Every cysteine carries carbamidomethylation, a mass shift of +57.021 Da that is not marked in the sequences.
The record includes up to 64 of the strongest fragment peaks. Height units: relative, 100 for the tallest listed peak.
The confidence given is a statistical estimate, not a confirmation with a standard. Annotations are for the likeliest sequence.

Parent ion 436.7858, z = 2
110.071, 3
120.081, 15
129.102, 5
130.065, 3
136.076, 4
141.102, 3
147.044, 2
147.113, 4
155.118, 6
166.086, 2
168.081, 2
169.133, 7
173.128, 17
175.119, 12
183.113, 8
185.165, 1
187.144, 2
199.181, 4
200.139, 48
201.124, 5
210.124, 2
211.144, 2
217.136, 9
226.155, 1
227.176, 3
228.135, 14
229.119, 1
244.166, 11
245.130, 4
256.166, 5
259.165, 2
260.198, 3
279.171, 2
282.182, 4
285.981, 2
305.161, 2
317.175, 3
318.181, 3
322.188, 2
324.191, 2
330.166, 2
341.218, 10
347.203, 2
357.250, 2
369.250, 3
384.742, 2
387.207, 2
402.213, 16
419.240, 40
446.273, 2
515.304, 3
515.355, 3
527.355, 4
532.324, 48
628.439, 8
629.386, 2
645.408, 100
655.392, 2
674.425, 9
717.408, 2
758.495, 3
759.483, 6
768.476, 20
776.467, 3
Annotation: 129.102 [y1-H2O], 147.113 [y1], 217.136 [a2], 245.130 [b2], 260.198 [y2], 515.355 [y5], 628.439 [y6], 759.483 [y7]
Likeliest peptide: IMIAALLK (confidence 70%)
Observed mass: 871.557 Da

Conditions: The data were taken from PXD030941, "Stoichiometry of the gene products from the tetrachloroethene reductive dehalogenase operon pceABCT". Proteins were cut into peptides with trypsin. Acquired on Orbitrap Exploris 480.